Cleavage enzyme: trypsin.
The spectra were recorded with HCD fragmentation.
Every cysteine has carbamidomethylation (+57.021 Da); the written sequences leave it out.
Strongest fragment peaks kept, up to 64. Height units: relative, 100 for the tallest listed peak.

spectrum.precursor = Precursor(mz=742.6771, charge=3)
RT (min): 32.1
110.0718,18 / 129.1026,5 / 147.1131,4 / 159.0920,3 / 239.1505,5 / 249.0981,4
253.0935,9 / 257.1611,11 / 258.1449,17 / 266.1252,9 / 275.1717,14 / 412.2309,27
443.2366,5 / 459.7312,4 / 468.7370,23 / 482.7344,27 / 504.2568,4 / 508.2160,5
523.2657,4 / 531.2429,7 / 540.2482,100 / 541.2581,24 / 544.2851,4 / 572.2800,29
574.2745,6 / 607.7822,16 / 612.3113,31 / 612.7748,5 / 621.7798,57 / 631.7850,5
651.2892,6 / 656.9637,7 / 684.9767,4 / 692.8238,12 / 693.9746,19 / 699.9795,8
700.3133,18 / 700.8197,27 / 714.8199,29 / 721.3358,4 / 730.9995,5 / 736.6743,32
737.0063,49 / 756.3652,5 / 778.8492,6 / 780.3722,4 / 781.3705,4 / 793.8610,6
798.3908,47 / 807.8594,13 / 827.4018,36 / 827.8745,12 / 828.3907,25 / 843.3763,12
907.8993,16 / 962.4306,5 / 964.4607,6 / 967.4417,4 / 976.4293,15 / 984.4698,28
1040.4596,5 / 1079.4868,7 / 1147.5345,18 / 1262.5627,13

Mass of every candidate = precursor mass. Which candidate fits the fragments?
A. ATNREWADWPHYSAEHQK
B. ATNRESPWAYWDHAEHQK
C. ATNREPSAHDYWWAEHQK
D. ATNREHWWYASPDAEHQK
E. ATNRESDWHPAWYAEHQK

Choice C (ATNREPSAHDYWWAEHQK). Totals of matched b and y ions: 12 for A, 13 for B, 27 for C, 13 for D and 12 for E.

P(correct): 99%
Marked peaks:
147.1131 y1
275.1717 y2
412.2309 y3
612.3113 y5
798.3908 y6
984.4698 y7
1147.5345 y8
574.2745 y8++
1262.5627 y9
631.7850 y9++
700.3133 y10++
827.8745 y13++
443.2366 b4
572.2800 b5
756.3652 b7
827.4018 b8
964.4607 b9
482.7344 b9++
1079.4868 b10
540.2482 b10++
621.7798 b11++
714.8199 b12++
807.8594 b13++
843.3763 b14++
907.8993 b15++
976.4293 b16++
1040.4596 b17++
129.1026 y1-H2O
257.1611 y2-H2O
258.1449 y2-NH3
523.2657 y4-H2O
781.3705 y6-NH3
967.4417 y7-NH3
531.2429 b10-H2O++
612.7748 b11-H2O++
544.2851 a5
736.6743 p-H2O+++
737.0063 p-NH3+++
253.0935 internal HD
266.1252 internal HQ
508.2160 internal PSAHD
110.0718 immonium H
159.0920 immonium W
700.8197 y10++ 13C